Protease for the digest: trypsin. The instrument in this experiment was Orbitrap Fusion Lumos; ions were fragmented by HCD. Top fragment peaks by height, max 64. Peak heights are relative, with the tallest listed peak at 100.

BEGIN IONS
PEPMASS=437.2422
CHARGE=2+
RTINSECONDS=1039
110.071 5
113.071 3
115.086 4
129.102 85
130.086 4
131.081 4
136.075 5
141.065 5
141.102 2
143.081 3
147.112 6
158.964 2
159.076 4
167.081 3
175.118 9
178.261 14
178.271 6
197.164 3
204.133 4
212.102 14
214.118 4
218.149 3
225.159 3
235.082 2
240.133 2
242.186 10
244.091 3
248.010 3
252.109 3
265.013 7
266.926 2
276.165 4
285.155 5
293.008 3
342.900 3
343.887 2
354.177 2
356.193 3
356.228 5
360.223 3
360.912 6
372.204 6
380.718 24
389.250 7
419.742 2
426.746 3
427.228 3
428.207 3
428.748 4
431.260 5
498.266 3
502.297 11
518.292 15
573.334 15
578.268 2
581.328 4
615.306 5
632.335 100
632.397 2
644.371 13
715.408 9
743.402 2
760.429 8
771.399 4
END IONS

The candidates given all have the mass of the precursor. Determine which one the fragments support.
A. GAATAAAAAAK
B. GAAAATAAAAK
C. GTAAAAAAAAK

C
Matched fragment ions of the b and y series: 6 for A, 4 for B and 9 for C.

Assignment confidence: near certain
Peaks accounted for:
129.102,y1-H2O
130.086,y1-NH3
131.081,a2
141.065,b2-H2O
147.112,y1
159.076,b2
212.102,b3-H2O
218.149,y2
354.177,b5-H2O
360.223,y4
431.260,y5
502.297,y6
573.334,y7
644.371,y8
715.408,y9